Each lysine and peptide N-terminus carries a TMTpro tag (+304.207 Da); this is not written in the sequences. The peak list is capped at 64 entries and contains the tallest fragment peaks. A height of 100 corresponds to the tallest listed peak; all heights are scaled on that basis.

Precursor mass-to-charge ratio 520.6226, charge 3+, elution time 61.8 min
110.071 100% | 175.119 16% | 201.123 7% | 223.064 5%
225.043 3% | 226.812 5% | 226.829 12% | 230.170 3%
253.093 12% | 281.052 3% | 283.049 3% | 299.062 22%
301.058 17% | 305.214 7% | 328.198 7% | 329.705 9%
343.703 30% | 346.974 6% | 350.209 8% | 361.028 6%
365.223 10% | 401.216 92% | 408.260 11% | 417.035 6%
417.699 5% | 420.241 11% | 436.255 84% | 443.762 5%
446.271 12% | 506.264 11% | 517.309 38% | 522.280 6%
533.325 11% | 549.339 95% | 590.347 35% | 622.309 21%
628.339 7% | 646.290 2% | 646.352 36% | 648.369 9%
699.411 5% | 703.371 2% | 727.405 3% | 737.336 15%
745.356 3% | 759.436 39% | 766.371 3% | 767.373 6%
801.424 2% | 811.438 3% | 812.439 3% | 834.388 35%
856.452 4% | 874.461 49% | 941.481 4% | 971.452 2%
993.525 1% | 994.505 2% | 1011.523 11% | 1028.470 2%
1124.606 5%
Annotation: 175.119 = y1 +R, 446.271 = y4 +TGI, 517.309 = y5 +A, 646.352 = y6 +E, 759.436 = y7 +L, 874.461 = y8 +D, 1011.523 = y9 +H, 506.264 = y9++, 1124.606 = y10 +I, 436.255 = b1 +M, 549.339 = b2 +I, 343.703 = b3++ +H, 801.424 = b4 +D, 401.216 = b4++, 522.280 = b6++ +LE, 328.198 = y3-NH3, 628.339 = y6-H2O, 856.452 = y8-H2O, 408.260 = a1, 253.093 = internal HD, 110.071 = immonium H, 305.214 = whole tag
Best candidate: MIHDLEATGIR (prob. 99%)
Modified residues: only the fixed ones
Chemical formula: C61[13C]7H115N17[15N]2O20S
Monoisotopic mass: 1558.8462 Da
Precursor error: -0.1 ppm
Intensity explained: 68%
Cleavages seen: 8 of 10
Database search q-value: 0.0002
Precursor neutral mass: 1558.846 Da
Probable co-eluting peptide: DLGHPDFNWR/3 at m/z 520.94, with 533.325 = b2, 590.347 = b3, 622.309 = y4, 727.405 = b4, 737.336 = y5, 834.388 = y6, 971.452 = y7, 1028.470 = y8

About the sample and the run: Digestion of the proteins employed trypsin. Run on Orbitrap Fusion Lumos.